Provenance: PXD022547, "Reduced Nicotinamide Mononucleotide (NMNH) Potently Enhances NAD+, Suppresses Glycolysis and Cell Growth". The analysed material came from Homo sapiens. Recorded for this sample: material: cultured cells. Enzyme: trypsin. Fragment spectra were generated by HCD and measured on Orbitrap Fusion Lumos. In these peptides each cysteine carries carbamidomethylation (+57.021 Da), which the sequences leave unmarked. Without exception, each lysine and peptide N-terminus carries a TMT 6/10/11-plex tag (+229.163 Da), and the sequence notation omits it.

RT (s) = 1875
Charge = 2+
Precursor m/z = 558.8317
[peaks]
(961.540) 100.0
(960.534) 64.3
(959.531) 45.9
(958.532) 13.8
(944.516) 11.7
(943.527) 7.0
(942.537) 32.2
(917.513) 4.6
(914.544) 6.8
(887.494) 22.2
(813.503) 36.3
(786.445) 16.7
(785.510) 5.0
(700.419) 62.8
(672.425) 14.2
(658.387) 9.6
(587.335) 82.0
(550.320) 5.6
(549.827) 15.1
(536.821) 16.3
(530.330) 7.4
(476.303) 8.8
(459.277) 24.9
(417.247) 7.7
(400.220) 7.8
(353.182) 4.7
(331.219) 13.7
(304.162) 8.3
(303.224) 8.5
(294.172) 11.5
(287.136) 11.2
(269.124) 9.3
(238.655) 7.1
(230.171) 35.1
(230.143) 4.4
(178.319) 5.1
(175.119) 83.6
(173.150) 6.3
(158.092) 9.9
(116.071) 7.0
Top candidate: TQQLLER, probability 99%
Calculated monoisotopic mass: 1115.6502 Da
Share of listed intensity explained: 54%
Bond coverage: 6 of 6
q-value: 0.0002
Species: Homo sapiens
Measured neutral mass: 1115.649 Da
Stretches of unproven order: none
Peaks accounted for: 175.119: y1; 304.162: y2; 417.247: y3; 530.330: y4; 658.387: y5; 786.445: y6; 331.219: b1; 459.277: b2; 587.335: b3; 700.419: b4; 813.503: b5; 158.092: y1-NH3; 287.136: y2-NH3; 400.220: y3-NH3; 303.224: a1; 672.425: a4; 785.510: a5; 549.827: p-H2O^2+; 550.320: p-NH3^2+; 230.171: intact tag